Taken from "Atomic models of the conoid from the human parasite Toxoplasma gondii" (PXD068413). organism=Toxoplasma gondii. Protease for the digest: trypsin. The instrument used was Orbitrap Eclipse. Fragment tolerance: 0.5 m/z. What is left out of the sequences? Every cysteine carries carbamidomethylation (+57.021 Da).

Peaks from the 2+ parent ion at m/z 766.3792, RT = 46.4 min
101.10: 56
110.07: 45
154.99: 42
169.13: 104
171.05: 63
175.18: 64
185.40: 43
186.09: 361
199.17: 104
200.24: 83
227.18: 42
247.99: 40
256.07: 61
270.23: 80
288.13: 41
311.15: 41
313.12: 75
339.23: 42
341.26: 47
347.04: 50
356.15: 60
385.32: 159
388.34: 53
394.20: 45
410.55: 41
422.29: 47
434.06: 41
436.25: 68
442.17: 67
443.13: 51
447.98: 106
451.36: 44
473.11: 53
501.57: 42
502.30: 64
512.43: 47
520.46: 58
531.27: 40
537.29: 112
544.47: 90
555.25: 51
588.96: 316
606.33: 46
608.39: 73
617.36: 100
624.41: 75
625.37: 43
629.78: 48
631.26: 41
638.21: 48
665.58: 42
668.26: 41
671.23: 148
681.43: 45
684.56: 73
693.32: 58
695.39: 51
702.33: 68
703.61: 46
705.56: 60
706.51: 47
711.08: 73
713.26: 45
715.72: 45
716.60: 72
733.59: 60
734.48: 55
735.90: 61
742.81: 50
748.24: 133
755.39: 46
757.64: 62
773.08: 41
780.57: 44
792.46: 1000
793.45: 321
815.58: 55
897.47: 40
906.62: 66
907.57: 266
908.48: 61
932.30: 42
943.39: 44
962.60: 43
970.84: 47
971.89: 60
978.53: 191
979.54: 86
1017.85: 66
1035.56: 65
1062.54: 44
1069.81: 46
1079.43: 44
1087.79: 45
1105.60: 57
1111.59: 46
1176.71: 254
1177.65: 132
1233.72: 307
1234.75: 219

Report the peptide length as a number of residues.
The peptide is 16 residues long.

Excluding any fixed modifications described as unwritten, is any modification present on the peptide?
Nope.

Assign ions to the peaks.
175.18 = y1 | 624.41 = y6 | 695.39 = y7 | 792.46 = y8 | 907.57 = y9 | 978.53 = y10 | 1176.71 = y12 | 588.96 = y12(2+) | 1233.72 = y13 | 617.36 = y13(2+) | 186.09 = b2 | 356.15 = b4 | 606.33 = y6-H2O | 1062.54 = y11-NH3 | 169.13 = b2-NH3 | 339.23 = b4-NH3 | 608.39 = b7-NH3 | 537.29 = y5 or b6-NH3 | 793.45 = y8 isotope | 979.54 = y10 isotope | 1177.65 = y12 isotope | 1234.75 = y13 isotope

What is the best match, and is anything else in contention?
ANIGPTADPASTGFGR 0.99

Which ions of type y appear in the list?
y1, y6, y7, y8, y9, y10, y12 and y13.

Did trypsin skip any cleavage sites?
Zero missed sites.

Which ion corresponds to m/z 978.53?
Ion y10 is the peak at m/z 978.53: the last 10 residues (ADPASTGFGR), charge 1+.